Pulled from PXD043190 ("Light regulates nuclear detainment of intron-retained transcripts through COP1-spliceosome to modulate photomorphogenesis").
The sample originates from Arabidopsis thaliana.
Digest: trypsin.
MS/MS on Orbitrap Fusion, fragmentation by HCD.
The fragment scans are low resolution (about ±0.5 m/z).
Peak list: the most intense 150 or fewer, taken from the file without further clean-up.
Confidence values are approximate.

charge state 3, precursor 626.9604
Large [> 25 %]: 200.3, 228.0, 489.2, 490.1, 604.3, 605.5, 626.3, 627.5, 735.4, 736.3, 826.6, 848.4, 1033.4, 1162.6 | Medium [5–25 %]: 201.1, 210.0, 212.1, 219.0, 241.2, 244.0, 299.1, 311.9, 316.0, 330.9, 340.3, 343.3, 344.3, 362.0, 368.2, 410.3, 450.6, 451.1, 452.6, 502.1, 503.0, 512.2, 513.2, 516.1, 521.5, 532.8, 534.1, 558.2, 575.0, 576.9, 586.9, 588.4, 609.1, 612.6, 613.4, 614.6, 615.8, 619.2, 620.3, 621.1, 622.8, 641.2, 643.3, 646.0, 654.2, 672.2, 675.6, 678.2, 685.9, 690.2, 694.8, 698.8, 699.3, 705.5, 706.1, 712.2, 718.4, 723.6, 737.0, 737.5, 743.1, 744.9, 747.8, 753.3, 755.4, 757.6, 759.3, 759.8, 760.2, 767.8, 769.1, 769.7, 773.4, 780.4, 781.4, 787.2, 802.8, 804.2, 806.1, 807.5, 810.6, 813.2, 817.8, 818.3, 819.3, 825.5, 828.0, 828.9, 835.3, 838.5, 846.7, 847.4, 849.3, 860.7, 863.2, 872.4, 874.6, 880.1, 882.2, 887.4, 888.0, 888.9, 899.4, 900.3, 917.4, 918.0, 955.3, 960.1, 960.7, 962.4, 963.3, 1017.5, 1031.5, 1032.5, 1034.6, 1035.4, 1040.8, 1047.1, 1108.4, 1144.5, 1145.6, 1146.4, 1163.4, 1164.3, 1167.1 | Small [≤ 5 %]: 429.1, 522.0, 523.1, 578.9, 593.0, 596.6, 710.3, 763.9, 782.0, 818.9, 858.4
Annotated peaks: 489.2 y4, 604.3 y5 +D, 735.4 y6 +M, 368.2 y6^2+, 848.4 y7 +I, 962.4 y8 +N, 1033.4 y9 +A, 1162.6 y10 +E, 646.0 y11^2+ +K, 769.1 y13^2+ +MD, 826.6 y14^2+ +D, 343.3 b3 +NID, 917.4 b8, 1031.5 b9 +N, 1144.5 b10 +I, 699.3 b6-18, 899.4 b8-18, 200.3 a2, 605.5 y5 isotope, 736.3 y6 isotope, 849.3 y7 isotope, 963.3 y8 isotope, 1032.5 b9 isotope, 1034.6 y9 isotope, 1145.6 b10 isotope
Peptide matches:
#1 NIDMDKEANIMDSLNR, 99%
Mass error: -0.9 ppm
Intensity explained: 40%
Bonds covered: 10 of 15
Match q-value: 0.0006
Observed mass: 1877.859 Da